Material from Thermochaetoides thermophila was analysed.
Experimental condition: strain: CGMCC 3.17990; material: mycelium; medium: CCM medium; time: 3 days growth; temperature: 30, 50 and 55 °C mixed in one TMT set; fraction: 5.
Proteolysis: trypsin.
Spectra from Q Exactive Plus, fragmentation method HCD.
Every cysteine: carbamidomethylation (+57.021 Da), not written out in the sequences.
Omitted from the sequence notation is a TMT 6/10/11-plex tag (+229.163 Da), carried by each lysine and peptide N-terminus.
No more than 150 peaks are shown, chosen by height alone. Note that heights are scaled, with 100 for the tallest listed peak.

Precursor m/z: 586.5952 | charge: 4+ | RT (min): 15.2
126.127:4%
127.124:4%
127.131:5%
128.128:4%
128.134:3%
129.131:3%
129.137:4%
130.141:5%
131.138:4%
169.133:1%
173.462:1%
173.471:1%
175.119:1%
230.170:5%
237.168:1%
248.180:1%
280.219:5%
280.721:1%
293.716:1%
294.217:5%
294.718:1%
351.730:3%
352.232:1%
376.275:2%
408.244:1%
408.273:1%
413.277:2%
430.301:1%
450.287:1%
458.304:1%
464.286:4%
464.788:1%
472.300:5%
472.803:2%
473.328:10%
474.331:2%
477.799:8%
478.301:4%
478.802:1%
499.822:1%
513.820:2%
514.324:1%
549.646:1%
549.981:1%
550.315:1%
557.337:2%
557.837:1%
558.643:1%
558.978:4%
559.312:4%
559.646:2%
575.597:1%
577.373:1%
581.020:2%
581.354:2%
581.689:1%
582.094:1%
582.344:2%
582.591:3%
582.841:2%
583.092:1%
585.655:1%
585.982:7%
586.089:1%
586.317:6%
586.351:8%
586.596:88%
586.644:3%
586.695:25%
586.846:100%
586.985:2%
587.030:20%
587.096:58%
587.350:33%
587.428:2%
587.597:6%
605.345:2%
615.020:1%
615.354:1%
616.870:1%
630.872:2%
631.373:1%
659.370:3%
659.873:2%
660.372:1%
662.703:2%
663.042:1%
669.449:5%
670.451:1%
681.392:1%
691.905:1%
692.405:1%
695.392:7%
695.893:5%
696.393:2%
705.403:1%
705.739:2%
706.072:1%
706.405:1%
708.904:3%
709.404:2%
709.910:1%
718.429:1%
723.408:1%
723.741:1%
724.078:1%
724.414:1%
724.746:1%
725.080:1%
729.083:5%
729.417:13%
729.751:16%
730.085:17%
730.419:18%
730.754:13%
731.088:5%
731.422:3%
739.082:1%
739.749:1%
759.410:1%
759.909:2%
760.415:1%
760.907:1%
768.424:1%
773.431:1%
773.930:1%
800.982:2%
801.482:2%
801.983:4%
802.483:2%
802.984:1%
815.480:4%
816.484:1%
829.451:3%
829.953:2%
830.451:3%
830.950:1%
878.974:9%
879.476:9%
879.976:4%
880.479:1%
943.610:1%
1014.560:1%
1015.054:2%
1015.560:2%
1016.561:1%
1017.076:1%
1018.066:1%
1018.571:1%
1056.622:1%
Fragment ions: 376.28 -> y1 | 473.33 -> y2 | 237.17 -> y2++ | 669.45 -> y4 | 413.28 -> y5++ | 477.80 -> y6++ | 659.37 -> y9++ | 708.90 -> y10++ | 773.43 -> y11++ | 878.97 -> y13++ | 294.22 -> b1++ | 464.29 -> b4++ | 513.82 -> b5++ | 557.34 -> b6++ | 630.87 -> b7++ | 695.39 -> b8++ | 759.91 -> b9++ | 558.98 -> b10+++ | 829.45 -> b10-NH3++ | 582.09 -> precursor-H2O++++ | 582.34 -> precursor-NH3++++ | 586.60 -> precursor++++ | 230.17 -> whole tag | 126.13 -> reporter ion | 127.12 -> reporter ion | 127.13 -> reporter ion | 128.13 -> reporter ion | 128.13 -> reporter ion | 129.13 -> reporter ion | 129.14 -> reporter ion | 130.14 -> reporter ion | 131.14 -> reporter ion | 294.72 -> b1++ isotope | 464.79 -> b4++ isotope | 474.33 -> y2 isotope | 478.30 -> y6++ isotope | 478.80 -> y6++ 2nd isotope | 514.32 -> b5++ isotope | 557.84 -> b6++ isotope | 559.31 -> b10+++ isotope | 559.65 -> b10+++ 2nd isotope | 582.59 -> precursor-NH3++++ isotope | 582.84 -> precursor-NH3++++ 2nd isotope | 583.09 -> precursor-NH3++++ 3rd isotope | 586.85 -> precursor++++ isotope | 587.10 -> precursor++++ 2nd isotope | 587.35 -> precursor++++ 3rd isotope | 631.37 -> b7++ isotope | 659.87 -> y9++ isotope | 660.37 -> y9++ 2nd isotope | 670.45 -> y4 isotope | 695.89 -> b8++ isotope | 696.39 -> b8++ 2nd isotope | 709.40 -> y10++ isotope | 709.91 -> y10++ 2nd isotope | 760.42 -> b9++ isotope | 773.93 -> y11++ isotope | 829.95 -> b10-NH3++ isotope | 830.45 -> b10-NH3++ 2nd isotope | 830.95 -> b10-NH3++ 3rd isotope | 879.48 -> y13++ isotope | 879.98 -> y13++ 2nd isotope | 880.48 -> y13++ 3rd isotope
Best match: KPNEVSFEERPVPK (prob. 0.99)
Calculated mass: 2342.3567 Da | Error: -2.1 ppm | Cleavages seen: 11 of 13 | Protein match: L-arabinitol 4-dehydrogenase (CTHT_0073860, G0SHY8) | Precursor neutral mass: 2342.352 Da